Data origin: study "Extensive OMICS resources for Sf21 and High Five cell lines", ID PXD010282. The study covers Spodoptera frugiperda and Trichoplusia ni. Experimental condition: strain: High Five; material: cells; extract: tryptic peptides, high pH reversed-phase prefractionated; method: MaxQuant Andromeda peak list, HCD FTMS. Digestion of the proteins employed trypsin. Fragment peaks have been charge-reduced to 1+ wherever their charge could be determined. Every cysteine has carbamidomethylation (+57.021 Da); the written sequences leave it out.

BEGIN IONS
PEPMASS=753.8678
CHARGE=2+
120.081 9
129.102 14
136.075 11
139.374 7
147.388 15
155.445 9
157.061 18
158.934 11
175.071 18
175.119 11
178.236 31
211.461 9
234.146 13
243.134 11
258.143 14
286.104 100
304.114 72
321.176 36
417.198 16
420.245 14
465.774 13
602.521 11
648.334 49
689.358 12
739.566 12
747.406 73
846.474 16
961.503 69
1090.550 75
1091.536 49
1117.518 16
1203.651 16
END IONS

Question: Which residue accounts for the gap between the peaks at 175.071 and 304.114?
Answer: A difference of 129.043 is observed; it matches glutamate (E), residue mass 129.043.

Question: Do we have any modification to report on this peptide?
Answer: Nope.

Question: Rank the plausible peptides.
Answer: SSEIEDVVNNVSSK
Confidence in the match: confident, 99%

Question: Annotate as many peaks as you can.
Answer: b3-18 (286.104) | y10 (1090.550) | y7 (747.406) | b3 (304.114) | y9 (961.503) | y6 (648.334) | y3 (321.176) | b2 (175.071) | b2-18 (157.061) | y8 (846.474) | b4 (417.198) | y4 (420.245) | y1-18 (129.102) | y2 (234.146) | int EI (243.134)

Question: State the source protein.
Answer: Proteasome-associated protein ECM29 homolog (LOC113495072, A0A7E5VME0, Trichoplusia ni), residues 545 to 558.

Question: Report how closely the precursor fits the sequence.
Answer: Theoretical m/z = 753.8677, thus error = +0.1 ppm.

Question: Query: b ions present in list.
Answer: b2, b3 and b4.